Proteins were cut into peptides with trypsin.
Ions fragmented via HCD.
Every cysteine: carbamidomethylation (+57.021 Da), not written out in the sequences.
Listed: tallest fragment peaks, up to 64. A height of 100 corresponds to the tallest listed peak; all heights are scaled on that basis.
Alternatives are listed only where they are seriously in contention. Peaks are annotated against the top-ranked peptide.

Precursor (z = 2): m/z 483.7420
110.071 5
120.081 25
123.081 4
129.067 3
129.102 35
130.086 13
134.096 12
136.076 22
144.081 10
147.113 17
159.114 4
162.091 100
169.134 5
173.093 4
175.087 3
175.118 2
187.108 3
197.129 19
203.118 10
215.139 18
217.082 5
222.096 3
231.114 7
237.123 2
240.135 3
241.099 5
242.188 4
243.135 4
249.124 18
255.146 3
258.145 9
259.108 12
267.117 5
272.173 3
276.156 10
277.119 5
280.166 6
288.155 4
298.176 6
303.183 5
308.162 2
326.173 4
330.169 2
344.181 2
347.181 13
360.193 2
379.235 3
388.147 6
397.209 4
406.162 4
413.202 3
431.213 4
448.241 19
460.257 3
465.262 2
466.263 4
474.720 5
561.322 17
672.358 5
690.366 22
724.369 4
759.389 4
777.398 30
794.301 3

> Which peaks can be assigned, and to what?
147.113 -> y1+ +K, 276.156 -> y2+ +E, 448.241 -> y4+ +TA, 561.322 -> y5+ +L, 690.366 -> y6+ +E, 777.398 -> y7+ +S, 277.119 -> b2+ +(ac)-FS, 406.162 -> b3+ +E, 129.102 -> y1-H2O+, 130.086 -> y1-NH3+, 258.145 -> y2-H2O+, 330.169 -> y3-NH3+, 431.213 -> y4-NH3+, 672.358 -> y6-H2O+, 759.389 -> y7-H2O+, 259.108 -> b2-H2O+, 388.147 -> b3-H2O+, 162.091 -> a1+, 249.124 -> a2+, 173.093 -> int TA, 197.129 -> int LT-H2O, 215.139 -> int LT, 217.082 -> int SE, 243.135 -> int EL, 326.173 -> int ELT-H2O, 344.181 -> int ELT, 120.081 -> immonium F

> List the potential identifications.
(ac)-FSELTAEK [very likely]

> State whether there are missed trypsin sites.
No missed sites.

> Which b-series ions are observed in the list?
b2 and b3.